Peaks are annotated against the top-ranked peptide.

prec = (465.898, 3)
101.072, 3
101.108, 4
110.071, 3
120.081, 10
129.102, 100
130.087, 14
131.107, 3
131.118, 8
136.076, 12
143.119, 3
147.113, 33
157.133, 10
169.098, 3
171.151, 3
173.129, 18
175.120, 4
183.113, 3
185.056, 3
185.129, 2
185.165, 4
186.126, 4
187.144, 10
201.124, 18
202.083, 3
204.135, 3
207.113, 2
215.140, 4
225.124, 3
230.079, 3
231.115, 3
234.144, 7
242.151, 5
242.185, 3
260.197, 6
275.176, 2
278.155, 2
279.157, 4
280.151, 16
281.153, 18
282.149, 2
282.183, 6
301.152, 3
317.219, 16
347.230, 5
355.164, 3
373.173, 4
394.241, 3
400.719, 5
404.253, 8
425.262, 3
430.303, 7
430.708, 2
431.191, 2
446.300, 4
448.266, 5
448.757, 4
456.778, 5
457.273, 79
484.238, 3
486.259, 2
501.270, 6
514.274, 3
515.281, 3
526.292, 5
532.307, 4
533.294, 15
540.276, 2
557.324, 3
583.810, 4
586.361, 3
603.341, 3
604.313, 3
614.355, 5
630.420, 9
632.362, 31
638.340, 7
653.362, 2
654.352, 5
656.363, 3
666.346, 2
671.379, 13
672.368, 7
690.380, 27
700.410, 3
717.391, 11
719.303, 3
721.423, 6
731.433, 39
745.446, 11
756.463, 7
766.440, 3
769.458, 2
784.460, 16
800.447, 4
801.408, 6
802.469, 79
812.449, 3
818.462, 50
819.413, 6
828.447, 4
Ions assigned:
* 147.113 = y1+ +K
* 234.144 = y2+ +S
* 347.230 = y3+ +L
* 446.300 = y4+ +V
* 721.423 = y6+ +FQ
* 425.262 = y7++ +K
* 526.292 = y9++ +SD
* 583.810 = y10++ +D
* 230.079 = b2+ +DN
* 129.102 = y1-H2O+
* 130.087 = y1-NH3+
* 215.140 = y4-NH3++
* 557.324 = y5-NH3+
* 202.083 = a2+
* 101.072 = Q immonium
* 101.108 = K immonium
* 120.081 = F immonium
Peptide call: DNDSDKFQVLSK
Match confidence: probable, 90%
Bond coverage: 8 of 11
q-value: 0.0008
Species: Methanococcus maripaludis
Another precursor seems to contribute: LSVVESGLK/2 at m/z 466.28, with b2+ 201.124, y2+ 260.197, y3+ 317.219, y4+ 404.253, y5+ 533.294, y6+ 632.362, y7+ 731.433, y8+ 818.462

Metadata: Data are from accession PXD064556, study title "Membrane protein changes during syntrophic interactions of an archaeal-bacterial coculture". Organisms in this study: Nitratidesulfovibrio vulgaris str. Hildenborough and Methanococcus maripaludis S2. Conditions of this sample: treatment: monoculture; material: whole cells; medium: CCMA medium, anaerobic, 37 °C; time: stationary phase. enzyme=trypsin. The instrument was Orbitrap Exploris 480, and the fragmentation method was HCD.